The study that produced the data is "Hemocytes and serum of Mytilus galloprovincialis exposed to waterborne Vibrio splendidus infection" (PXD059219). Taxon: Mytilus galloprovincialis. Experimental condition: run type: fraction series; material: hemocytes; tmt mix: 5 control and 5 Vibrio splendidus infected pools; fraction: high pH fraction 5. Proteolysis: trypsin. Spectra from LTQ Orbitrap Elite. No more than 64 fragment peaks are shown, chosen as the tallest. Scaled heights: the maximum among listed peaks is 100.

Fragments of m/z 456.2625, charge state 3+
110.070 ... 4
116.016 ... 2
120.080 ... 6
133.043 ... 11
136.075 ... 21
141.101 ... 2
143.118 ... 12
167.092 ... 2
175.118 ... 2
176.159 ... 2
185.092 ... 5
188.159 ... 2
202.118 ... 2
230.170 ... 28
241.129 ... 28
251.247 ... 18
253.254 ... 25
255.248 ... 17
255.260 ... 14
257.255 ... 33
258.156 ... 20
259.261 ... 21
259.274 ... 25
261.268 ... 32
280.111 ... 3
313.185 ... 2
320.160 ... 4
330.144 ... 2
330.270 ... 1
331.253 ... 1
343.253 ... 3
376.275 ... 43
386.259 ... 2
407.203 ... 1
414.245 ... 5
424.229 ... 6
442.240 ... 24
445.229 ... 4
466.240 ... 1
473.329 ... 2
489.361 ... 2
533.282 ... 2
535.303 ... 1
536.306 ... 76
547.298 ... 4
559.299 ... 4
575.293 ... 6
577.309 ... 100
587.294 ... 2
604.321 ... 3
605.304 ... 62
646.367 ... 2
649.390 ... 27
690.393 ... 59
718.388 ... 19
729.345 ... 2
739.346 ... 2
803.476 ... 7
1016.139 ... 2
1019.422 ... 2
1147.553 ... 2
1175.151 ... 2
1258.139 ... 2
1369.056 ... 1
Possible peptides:
1. TRPSYILC(+57.02)K(+229.16) [very strong, 99%]
PTMs: carbamidomethylation on C8 and a TMT 6/10/11-plex tag on K9 | Chemical formula: C58[13C]4H104N15[15N]O16S | Monoisotopic mass: 1365.7641 Da | Mass error: +1.1 ppm | Share of listed intensity explained: 64% | Backbone bonds with an ion: 6 of 8 | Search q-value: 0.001 | From protein: Transglutaminase-like domain-containing protein (MGAL_10B086807, A0A8B6H439) | Protein's organism: Mytilus galloprovincialis | Observed mass: 1365.766 Da | Order not fixed by the main ion series: T1-R2, P3-S4
Ion assignments: y1 +K(+229.16) at 376.275, y2 +C(+57.02) at 536.306, y3 +L at 649.390, b2 +TR at 258.156, b4 +PS at 442.240, b5 +Y at 605.304, b6 +I at 718.388, b2-NH3 at 241.129, b4-H2O at 424.229, b5-H2O at 587.294, a4 at 414.245, a5 at 577.309, a6 at 690.393, Imm-C(cam) at 133.043, Imm-Y at 136.075, whole tag at 230.170